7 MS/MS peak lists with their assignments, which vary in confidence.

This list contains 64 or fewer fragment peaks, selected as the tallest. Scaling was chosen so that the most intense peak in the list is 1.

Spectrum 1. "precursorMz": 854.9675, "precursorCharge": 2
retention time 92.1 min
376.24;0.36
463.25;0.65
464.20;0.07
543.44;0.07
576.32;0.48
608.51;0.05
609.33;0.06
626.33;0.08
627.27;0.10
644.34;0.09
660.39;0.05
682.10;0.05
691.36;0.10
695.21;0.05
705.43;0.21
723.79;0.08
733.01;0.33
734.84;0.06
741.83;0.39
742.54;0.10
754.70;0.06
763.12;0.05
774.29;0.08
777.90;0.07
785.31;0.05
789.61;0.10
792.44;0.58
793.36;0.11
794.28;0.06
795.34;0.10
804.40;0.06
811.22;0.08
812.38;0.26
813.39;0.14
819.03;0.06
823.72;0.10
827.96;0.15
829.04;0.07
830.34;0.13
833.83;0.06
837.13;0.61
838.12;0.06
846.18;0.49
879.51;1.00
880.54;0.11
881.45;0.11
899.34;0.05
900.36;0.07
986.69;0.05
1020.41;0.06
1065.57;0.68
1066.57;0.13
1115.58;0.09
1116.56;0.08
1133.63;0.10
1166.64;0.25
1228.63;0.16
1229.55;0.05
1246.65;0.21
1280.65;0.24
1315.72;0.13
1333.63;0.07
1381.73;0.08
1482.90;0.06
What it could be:
1) ILTTNTWSSELSK[TMT6plex] (firm)
Mass error: -2.4 ppm
Protein: UDP-glucose 6-dehydrogenase (UGDH, O60701)
Peak assignments: 376.24 y1, 463.25 y2, 464.20 y2 13C, 543.44 b5, 576.32 y3, 626.33 b6-H2O, 627.27 b6-NH3, 644.34 b6, 691.36 y10++, 705.43 y4, 733.01 y11-H2O++, 741.83 y11++, 789.61 y12-H2O++, 792.44 y5, 793.36 y5 13C, 812.38 b7-H2O, 830.34 b7, 846.18 precursor-H2O++, 879.51 y6, 880.54 y6 13C, 899.34 b8-H2O, 900.36 b8-NH3, 1065.57 y7, 1066.57 y7 13C, 1115.58 b10-H2O, 1133.63 b10, 1166.64 y8, 1228.63 b11-H2O, 1246.65 b11, 1280.65 y9, 1315.72 b12-H2O, 1333.63 b12, 1381.73 y10

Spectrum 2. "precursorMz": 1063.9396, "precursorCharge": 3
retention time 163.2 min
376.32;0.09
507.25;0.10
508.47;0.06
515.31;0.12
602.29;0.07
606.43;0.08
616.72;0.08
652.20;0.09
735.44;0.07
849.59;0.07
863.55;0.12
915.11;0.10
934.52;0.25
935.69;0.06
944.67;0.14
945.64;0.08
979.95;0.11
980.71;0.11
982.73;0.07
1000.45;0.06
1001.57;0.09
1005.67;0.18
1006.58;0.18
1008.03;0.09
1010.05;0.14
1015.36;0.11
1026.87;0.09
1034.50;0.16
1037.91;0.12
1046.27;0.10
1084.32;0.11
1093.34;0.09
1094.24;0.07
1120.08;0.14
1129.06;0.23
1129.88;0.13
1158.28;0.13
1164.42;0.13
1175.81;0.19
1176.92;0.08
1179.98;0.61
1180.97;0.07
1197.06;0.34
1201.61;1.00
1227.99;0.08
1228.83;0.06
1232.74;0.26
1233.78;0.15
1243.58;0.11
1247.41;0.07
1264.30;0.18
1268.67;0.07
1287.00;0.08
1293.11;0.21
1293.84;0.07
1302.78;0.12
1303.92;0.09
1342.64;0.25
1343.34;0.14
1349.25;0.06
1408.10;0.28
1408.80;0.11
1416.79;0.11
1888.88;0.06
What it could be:
1) K[TMT6plex]LAYVAAGDLAPINAFIGGLAAQEVMK[TMT6plex] (firm)
Mass error: -2.1 ppm
Protein: Ubiquitin-like modifier-activating enzyme 1 (UBA1, P22314)
Peak assignments: 376.32 y1, 507.25 y2, 606.43 y3, 652.20 b11++, 735.44 y4, 849.59 b15++, 863.55 y5, 934.52 y6, 944.67 y16++, 979.95 b17++ or y17++, 1005.67 y7, 1008.03 b18++, 1084.32 b20-H2O++, 1093.34 b20++, 1129.06 b21++, 1158.28 y21++, 1164.42 b22++, 1175.81 y9, 1176.92 y9 13C, 1232.74 y10, 1233.78 y10 13C, 1243.58 y23++, 1293.11 b24++, 1302.78 b11, 1303.92 b11 13C, 1342.64 b25++, 1408.10 b26++ or y26-H2O++, 1416.79 y26++

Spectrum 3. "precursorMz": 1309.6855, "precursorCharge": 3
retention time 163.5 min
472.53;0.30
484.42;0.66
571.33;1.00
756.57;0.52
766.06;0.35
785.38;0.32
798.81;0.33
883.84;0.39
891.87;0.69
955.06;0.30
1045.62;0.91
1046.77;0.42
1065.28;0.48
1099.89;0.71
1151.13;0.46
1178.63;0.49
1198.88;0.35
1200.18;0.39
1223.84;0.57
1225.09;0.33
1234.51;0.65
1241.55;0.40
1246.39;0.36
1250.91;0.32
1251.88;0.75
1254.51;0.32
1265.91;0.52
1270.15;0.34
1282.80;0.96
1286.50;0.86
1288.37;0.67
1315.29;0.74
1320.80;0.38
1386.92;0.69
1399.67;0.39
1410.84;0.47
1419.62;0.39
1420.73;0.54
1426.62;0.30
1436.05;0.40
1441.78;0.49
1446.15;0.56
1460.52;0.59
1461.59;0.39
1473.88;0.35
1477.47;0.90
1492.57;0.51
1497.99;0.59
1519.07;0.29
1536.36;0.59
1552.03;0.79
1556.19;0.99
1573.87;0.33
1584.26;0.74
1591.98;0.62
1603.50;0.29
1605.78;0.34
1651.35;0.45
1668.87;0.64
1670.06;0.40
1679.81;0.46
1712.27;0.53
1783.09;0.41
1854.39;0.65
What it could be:
1) [TMT6plex]-AQAALQAVNSVQSGNLALAASAAAVDAGMAM[Oxidation]AGQSPVLR picked at isotope +1 (tentative)
2) [TMT6plex]-AQAALQAVNSVQSGN[Deamidated]LALAASAAAVDAGMAM[Oxidation]AGQSPVLR (speculative)
3) [TMT6plex]-AQAALQAVNSVQSGNLALAASAAAVDAGM[Oxidation]AMAGQSPVLR picked at isotope +1 (speculative)
4) [TMT6plex]-AQAALQAVN[Deamidated]SVQSGNLALAASAAAVDAGMAM[Oxidation]AGQSPVLR (speculative)
Protein: Polypyrimidine tract-binding protein 1 (PTBP1, P26599)
Peak assignments under the best match: 484.42 y4, 571.33 y5 or b4, 756.57 y7, 1045.62 y10, 1046.77 y10 13C, 1254.51 b25++, 1282.80 b11, 1410.84 b12, 1419.62 y14, 1497.99 b13, 1519.07 y15, 1668.87 b15, 1670.06 b15 13C

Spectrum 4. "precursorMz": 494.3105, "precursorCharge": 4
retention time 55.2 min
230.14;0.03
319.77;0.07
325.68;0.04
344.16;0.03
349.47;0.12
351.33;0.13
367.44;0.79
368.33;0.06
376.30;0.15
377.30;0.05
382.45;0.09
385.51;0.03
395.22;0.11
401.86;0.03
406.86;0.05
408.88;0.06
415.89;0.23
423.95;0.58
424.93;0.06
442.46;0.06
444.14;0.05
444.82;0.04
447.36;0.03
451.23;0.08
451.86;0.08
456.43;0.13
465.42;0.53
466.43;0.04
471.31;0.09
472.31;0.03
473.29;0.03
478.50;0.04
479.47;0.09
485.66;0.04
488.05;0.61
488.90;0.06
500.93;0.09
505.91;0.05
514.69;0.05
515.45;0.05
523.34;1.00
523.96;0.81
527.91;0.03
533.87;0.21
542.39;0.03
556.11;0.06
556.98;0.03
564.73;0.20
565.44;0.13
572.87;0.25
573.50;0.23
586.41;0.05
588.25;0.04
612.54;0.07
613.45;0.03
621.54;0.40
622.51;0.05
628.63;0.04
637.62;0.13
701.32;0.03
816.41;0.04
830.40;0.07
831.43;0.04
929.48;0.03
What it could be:
1) LK[TMT6plex]DDEVAQLK[TMT6plex]K[TMT6plex] (firm)
Mass error: -0.0 ppm
Protein: L-lactate dehydrogenase B chain (LDHB, P07195)
Peak assignments: 349.47 y5+++, 351.33 b4++, 367.44 y2++, 376.30 y1, 377.30 y1 13C, 382.45 y6+++, 415.89 b5++, 423.95 y3++, 456.43 b6-H2O++, 465.42 b6++, 471.31 b2, 472.31 b2 13C, 488.05 y4++, 500.93 b7++, 523.34 y5++, 533.87 b10+++, 564.73 b8++, 572.87 y6++, 586.41 b3, 621.54 b9++, 637.62 y7++, 701.32 b4, 830.40 b5, 831.43 b5 13C, 929.48 b6

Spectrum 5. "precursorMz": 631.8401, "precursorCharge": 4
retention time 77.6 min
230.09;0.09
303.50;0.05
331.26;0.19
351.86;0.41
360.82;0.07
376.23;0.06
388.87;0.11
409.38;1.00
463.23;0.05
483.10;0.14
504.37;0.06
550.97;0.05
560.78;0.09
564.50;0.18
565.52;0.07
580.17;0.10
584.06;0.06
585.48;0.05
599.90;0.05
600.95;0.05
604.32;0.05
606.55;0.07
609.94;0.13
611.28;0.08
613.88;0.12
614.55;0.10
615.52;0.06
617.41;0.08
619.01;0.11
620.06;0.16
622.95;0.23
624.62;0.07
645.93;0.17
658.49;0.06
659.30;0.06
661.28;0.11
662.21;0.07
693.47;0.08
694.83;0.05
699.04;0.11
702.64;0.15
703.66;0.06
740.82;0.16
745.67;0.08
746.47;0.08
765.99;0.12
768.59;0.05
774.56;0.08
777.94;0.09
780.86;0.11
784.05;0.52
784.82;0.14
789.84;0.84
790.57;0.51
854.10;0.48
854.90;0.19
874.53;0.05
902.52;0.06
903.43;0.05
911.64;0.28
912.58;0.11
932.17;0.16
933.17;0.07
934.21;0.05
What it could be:
1) [TMT6plex]-K[TMT6plex]DDFYYLSQEDK[TMT6plex]ER picked at isotope +1 (firm)
Protein: Vezatin (VEZT, Q9HBM0)
Peak assignments: 331.26 y3++, 351.86 b2++, 388.87 y4++, 409.38 b3++, 483.10 b4++, 560.78 y7++, 564.50 b5++, 617.41 y8++, 645.93 b6++, 661.28 y3, 693.47 b7-H2O++, 699.04 y9++, 702.64 b7++ or b2, 780.86 y10++, 784.05 b13+++, 854.10 y11++, 874.53 b10++, 911.64 y12++, 932.17 b11++

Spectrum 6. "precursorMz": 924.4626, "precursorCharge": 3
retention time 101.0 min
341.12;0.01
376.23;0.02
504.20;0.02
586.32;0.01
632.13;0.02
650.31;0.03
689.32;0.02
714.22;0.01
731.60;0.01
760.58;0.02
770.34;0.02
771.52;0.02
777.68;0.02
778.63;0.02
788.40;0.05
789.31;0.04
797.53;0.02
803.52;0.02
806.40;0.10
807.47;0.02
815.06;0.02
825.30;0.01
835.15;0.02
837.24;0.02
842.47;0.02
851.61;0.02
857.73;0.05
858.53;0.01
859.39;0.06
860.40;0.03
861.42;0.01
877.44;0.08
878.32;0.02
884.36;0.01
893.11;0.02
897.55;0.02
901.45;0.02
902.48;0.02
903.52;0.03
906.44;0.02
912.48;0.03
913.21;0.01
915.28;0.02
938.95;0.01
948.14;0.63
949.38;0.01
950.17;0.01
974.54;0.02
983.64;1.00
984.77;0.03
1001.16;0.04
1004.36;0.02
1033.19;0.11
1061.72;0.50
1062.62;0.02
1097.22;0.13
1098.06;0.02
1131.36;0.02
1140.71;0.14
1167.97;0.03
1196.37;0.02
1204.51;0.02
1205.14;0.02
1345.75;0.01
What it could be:
1) SLYQSAGVAPESFEYIEAHGTGTK[TMT6plex] (good)
Mass error: +0.2 ppm
Protein: Fatty acid synthase (FASN, P49327)
Peak assignments: 650.31 b6, 788.40 b8-H2O, 803.52 y21+++, 806.40 b8, 807.47 b8 13C, 835.15 y13++, 859.39 b9-H2O, 877.44 b9, 878.32 b9 13C, 948.14 y15++, 974.54 b10, 983.64 y16++, 1033.19 y17++, 1061.72 y18++, 1097.22 y19++, 1140.71 y20++

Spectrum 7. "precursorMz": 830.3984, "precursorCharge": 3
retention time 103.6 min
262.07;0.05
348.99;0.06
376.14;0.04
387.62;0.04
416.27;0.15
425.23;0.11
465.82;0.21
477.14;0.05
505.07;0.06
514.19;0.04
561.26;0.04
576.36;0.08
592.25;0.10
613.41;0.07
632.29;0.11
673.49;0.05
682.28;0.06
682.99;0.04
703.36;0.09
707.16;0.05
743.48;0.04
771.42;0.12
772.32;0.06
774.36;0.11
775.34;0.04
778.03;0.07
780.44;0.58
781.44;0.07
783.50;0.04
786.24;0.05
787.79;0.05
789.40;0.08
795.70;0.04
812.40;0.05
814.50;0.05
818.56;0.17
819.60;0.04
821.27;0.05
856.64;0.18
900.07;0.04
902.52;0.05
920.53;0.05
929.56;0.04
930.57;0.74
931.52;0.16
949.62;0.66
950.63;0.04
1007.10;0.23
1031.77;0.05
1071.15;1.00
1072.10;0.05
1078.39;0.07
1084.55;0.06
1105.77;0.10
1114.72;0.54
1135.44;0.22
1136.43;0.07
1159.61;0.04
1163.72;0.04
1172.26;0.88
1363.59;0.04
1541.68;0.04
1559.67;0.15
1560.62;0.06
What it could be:
1) [TMT6plex]-SIMAAAGVPVVEGYHGEDQSDQ (firm)
Mass error: -0.4 ppm
Protein: Methylcrotonoyl-CoA carboxylase subunit alpha, mitochondrial (MCCC1, Q96RQ3)
Peak assignments: 262.07 y2, 416.27 b7++, 465.82 b8++, 477.14 y4, 561.26 b3, 592.25 y5, 613.41 b11++, 632.29 b4, 682.28 y12++, 703.36 b5, 771.42 y14-H2O++, 774.36 b6, 775.34 b6 13C, 780.44 y14++, 856.64 b15++, 902.52 a8, 920.53 y18-H2O++, 929.56 y18++, 930.57 b8, 931.52 b8 13C, 949.62 b17++, 1007.10 b18++, 1071.15 b19++, 1078.39 y9, 1105.77 b20-H2O++, 1114.72 b20++, 1135.44 y10, 1136.43 y10 13C, 1172.26 b21++, 1363.59 y12, 1541.68 y14-H2O, 1559.67 y14, 1560.62 y14 13C

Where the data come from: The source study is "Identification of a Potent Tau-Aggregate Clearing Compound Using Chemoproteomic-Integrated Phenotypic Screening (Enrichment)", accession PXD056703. The sample derives from Homo sapiens. Live SH-SY5Y cells treated with probe (5 µM) ± competitor (25 µM) 30 min; lysis, CuAAC click to biotin-azide, MeOH/CHCl3 precipitation, reduction/alkylation, streptavidin enrichment, on-bead trypsin digestion, TMT labelling, fractionation; Orbitrap Fusion Lumos. Peptides were produced with trypsin as the protease. Setup: Orbitrap Fusion Lumos, CID. Expect fragment mass errors of up to 0.5 m/z.